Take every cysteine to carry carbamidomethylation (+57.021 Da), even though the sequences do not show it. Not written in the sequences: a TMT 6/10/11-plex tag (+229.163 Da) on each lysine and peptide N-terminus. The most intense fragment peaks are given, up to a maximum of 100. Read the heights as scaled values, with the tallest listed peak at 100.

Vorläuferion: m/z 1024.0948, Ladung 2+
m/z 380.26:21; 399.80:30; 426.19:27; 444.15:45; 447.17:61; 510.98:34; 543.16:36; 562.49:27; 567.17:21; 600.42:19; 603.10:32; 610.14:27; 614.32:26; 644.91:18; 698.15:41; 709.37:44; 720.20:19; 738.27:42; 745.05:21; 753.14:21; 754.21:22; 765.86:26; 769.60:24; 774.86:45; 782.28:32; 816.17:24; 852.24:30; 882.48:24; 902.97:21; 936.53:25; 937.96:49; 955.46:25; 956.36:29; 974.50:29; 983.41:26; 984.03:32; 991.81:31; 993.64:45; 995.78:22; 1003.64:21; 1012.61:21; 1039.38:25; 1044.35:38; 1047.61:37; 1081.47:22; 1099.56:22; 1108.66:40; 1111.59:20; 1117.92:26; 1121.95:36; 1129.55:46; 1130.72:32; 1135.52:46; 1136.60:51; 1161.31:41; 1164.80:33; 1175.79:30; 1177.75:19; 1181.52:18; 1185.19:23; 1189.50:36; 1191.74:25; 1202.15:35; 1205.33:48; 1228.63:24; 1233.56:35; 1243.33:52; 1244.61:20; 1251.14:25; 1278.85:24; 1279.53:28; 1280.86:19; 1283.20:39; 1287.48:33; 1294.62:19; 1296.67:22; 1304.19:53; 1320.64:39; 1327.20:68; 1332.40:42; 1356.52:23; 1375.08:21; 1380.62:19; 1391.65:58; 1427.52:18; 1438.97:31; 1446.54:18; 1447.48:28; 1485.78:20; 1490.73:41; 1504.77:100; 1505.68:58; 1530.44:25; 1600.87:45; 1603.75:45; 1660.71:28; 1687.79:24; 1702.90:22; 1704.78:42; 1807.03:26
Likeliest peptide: LTVPELTQQVFDAK
Match probability: 0.99
Mods: only the fixed ones
Chemical formula: C88[13C]8H157N19[15N]2O27
Mass error: -0.8 ppm
Share of listed intensity explained: 22%
From protein: Tubulin beta chain (TUBB, P07437)
Residues: 284-297
Observed mass: 2046.175 Da
Ions assigned:
y2 +AK: 447.17
y4 +FD: 709.37
y6 +QV: 936.53
y11: 1504.77
y12 +V: 1603.75
y13 +T: 1704.78
b2 +LT: 444.15
b3 +V: 543.16
b6 +PEL: 882.48
b7 +T: 983.41
b8 +Q: 1111.59
b11 +QVF: 1485.78
b12 +D: 1600.87
y13-NH3: 1687.79
b2-H2O: 426.19
b10-H2O: 1320.64
a7: 955.46
y11 M+1: 1505.68

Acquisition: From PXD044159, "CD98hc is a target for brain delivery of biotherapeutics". The sample comes from Homo sapiens. The digestion used trypsin. Instrument: Orbitrap Fusion, CID. Fragment m/z values are accurate only to about 0.5.